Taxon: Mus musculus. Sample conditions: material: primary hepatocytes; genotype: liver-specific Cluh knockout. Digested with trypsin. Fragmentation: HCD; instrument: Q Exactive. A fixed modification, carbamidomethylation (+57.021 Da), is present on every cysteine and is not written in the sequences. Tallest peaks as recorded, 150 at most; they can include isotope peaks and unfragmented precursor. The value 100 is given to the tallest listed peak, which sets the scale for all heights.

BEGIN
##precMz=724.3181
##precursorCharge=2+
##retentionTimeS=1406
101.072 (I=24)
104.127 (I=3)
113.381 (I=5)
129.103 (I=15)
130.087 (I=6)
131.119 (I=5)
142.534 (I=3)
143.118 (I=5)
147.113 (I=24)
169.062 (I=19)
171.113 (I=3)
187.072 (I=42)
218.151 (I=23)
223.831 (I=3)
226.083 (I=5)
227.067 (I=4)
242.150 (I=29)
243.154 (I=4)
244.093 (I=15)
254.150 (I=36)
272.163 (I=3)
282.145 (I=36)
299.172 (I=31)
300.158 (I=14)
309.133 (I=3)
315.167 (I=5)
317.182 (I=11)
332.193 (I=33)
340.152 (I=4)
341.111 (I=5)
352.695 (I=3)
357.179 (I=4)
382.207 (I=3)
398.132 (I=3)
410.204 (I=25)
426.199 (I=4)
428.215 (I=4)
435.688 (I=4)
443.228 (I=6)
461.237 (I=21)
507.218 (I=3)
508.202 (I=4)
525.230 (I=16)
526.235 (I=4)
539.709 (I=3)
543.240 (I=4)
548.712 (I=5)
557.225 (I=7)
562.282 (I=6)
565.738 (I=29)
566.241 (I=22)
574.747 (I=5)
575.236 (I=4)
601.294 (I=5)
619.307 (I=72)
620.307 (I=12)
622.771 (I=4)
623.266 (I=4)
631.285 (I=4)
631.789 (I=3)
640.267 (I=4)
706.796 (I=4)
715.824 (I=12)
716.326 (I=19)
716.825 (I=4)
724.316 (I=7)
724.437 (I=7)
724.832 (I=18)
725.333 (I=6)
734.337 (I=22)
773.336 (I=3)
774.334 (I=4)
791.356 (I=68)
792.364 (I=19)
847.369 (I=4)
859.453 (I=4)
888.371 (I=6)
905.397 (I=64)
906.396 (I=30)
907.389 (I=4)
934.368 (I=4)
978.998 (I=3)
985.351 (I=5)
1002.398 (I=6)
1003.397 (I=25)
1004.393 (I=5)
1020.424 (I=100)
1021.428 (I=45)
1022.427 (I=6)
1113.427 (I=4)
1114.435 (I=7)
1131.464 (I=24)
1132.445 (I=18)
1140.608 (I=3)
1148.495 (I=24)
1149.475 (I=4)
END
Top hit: EGLQDNGDGTENAK [firm]
PTMs: none; Molecular formula: C56H90N18O27; Bond coverage: 12 of 13; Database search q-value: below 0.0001
Fragment annotation:
ion	m/z
imm(Q)	101.07
y1-H2O	129.10
y1-NH3	130.09
int(GL-CO)	143.12
y1	147.11
b2-H2O	169.06
int(GL)	171.11
b2	187.07
y2	218.15
int(LQ)	242.15
int(LQ) M+1	243.15
int(QD)	244.09
a3	272.16
b3-H2O	282.15
int(GLQ)	299.17
b3	300.16
y3-NH3	315.17
y3	332.19
int(LQD)	357.18
b4-H2O	410.20
b4	428.22
y4-H2O	443.23
y4	461.24
b5-H2O	525.23
b5-H2O M+1	526.24
b5	543.24
y5	562.28
y11-H2O++	565.74
y11-H2O++ M+1	566.24
y11++	574.75
y6-H2O	601.29
y6	619.31
y6 M+1	620.31
y12-NH3++	622.77
y12++	631.29
y12++ M+1	631.79
b6-NH3	640.27
y7-H2O	716.33
precursor++	724.32
y7	734.34
y8-H2O	773.34
y8-NH3	774.33
y8	791.36
y8 M+1	792.36
y9-NH3	888.37
y9	905.40
y9 M+1	906.40
y10-NH3	1003.40
y10-NH3 M+1	1004.39
y10	1020.42
y10 M+1	1021.43
y10 M+2	1022.43
y11-NH3	1131.46
y11	1148.50